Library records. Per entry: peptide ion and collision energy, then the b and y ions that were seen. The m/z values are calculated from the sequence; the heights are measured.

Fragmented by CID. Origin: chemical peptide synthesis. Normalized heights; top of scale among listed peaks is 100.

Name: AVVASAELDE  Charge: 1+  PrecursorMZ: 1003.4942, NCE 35
341.218; 3% = b4
428.250; 3% = b5
499.287; 11% = b6
505.214; 2% = y4
576.251; 2% = y5
628.330; 28% = b7
663.283; 10% = y6
734.320; 15% = y7
741.414; 58% = b8
833.389; 11% = y8
856.441; 100% = b9
932.457; 2% = y9

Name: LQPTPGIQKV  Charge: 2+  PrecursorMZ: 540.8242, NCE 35
242.150; 35% = b2
246.181; 2% = y2
420.253; 30% = y8^2+
440.250; 2% = b4
482.285; 8% = b9^2+
484.282; 2% = y9^2+
641.398; 6% = y6
835.467; 3% = b8
839.499; 100% = y8
963.562; 2% = b9

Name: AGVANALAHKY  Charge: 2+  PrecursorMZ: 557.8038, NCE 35
182.081; 21% = y1
228.134; 28% = b3
299.171; 17% = b4
310.176; 41% = y2
403.219; 10% = b9^2+
408.722; 21% = y7^2+
413.214; 17% = b5
444.240; 69% = y8^2+
447.235; 41% = y3
467.267; 100% = b10^2+
484.251; 28% = b6
493.775; 62% = y9^2+
518.272; 69% = y4
522.285; 52% = y10^2+
597.336; 14% = b7
631.356; 52% = y5
668.373; 14% = b8
702.393; 48% = y6
805.432; 62% = b9
816.436; 72% = y7
887.473; 62% = y8
933.526; 17% = b10
986.542; 3% = y9

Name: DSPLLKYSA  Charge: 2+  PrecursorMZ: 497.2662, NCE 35
177.087; 1% = y2
203.066; 2% = b2
340.150; 3% = y3
396.237; 100% = y7^2+
413.203; 5% = b4
439.753; 2% = y8^2+
452.742; 9% = b8^2+
468.245; 13% = y4
526.287; 6% = b5
581.329; 9% = y5
654.382; 2% = b6
694.413; 3% = y6
791.466; 8% = y7
817.445; 3% = b7
904.477; 2% = b8